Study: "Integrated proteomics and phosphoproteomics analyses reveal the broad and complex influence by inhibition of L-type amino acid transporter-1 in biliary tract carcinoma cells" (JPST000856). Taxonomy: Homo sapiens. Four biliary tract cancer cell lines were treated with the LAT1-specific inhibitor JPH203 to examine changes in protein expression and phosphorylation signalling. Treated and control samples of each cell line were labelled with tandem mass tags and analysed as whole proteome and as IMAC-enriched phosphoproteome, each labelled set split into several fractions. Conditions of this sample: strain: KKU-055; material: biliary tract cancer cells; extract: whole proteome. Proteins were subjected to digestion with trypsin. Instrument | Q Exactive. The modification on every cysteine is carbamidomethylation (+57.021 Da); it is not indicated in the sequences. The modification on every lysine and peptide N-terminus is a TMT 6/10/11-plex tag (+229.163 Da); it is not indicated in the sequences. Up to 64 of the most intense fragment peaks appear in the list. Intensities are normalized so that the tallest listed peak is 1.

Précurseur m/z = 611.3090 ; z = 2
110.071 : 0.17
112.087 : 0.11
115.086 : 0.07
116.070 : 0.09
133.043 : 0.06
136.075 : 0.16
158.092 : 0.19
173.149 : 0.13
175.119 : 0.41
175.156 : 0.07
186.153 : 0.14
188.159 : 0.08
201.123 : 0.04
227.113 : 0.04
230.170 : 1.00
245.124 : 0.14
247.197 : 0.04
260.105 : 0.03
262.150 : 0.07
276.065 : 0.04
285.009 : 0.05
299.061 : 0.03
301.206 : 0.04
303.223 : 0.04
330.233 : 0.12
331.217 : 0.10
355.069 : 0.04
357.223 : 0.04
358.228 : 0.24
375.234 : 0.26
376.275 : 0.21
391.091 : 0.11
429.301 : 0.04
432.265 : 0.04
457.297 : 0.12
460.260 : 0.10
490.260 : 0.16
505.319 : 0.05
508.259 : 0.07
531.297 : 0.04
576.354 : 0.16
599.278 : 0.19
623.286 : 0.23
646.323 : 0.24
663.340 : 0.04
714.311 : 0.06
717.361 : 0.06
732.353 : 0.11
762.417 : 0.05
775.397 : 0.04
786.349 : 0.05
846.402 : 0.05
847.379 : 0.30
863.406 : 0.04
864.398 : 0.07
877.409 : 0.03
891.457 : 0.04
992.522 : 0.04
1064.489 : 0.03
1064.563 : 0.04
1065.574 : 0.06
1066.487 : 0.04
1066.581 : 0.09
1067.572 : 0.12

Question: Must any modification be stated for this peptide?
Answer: No.

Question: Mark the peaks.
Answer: 230.170: whole tag | 175.119: y1 | 847.379: b5 | 375.234: y3 | 358.228: b1 | 158.092: y1-17 | 490.260: y4 | 245.124: y2-17 | 330.233: a1 | 457.297: b2 | 732.353: b4 | 391.091: internal CDD | 112.087: immonium R-17 | 262.150: y2 | 133.043: immonium C(cam) | 429.301: a2 | 357.223: y3-18

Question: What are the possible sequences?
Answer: QVCDDISR (very strong)